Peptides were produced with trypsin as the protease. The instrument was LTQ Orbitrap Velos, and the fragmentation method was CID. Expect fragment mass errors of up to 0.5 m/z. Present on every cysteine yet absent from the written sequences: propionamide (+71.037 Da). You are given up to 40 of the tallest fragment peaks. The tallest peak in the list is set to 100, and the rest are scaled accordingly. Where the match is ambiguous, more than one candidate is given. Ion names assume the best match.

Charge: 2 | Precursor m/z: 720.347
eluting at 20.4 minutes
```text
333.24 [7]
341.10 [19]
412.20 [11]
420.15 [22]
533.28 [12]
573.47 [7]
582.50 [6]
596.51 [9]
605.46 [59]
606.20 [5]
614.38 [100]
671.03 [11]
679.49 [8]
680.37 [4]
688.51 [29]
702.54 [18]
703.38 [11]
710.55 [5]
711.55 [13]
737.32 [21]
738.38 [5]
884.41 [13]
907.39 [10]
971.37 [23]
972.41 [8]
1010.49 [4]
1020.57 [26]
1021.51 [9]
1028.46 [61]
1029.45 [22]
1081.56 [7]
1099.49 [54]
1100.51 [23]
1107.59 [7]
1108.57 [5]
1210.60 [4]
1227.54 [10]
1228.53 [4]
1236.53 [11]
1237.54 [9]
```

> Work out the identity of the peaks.
333.24 [y3 +EGK]; 420.15 [y4 +S]; 533.28 [y5 +I]; 737.32 [y7 +GM[+15.9949]]; 884.41 [y8 +M[+15.9949]]; 971.37 [y9 +S]; 1028.46 [y10 +G]; 1099.49 [y11 +A]; 1227.54 [y12 +Q]; 614.38 [y12^2]; 671.03 [y13^2 +I]; 341.10 [b3 +VIQ]; 412.20 [b4 +A]; 703.38 [b7 +GSM[+15.9949]]; 907.39 [b9 +GM[+15.9949]]; 1020.57 [b10 +I]; 1107.59 [b11 +S]; 1236.53 [b12 +E]; 1010.49 [y10-18]; 1081.56 [y11-18]; 1210.60 [y12-17]; 605.46 [y12-18^2]; 711.55 [precursor-18^2]; 738.38 [y7 M+1]; 972.41 [y9 M+1]; 1021.51 [b10 M+1]; 1029.45 [y10 M+1]; 1100.51 [y11 M+1]; 1108.57 [b11 M+1]; 1228.53 [y12 M+1]; 1237.54 [b12 M+1]

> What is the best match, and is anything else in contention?
VIQAGSM[+15.9949]GM[+15.9949]ISEGK - 0.99

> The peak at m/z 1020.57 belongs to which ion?
m/z 1020.57 is assigned as b10, that is, the first 10 residues (VIQAGSMGMI), charge 1+.

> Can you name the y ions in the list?
y3, y4, y5, y7, y8, y9, y10, y11, y12 and y13.

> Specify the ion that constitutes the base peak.
The ion observed at m/z 614.38 is y12^2. It represents the last 12 residues (QAGSMGMISEGK), charge 2+.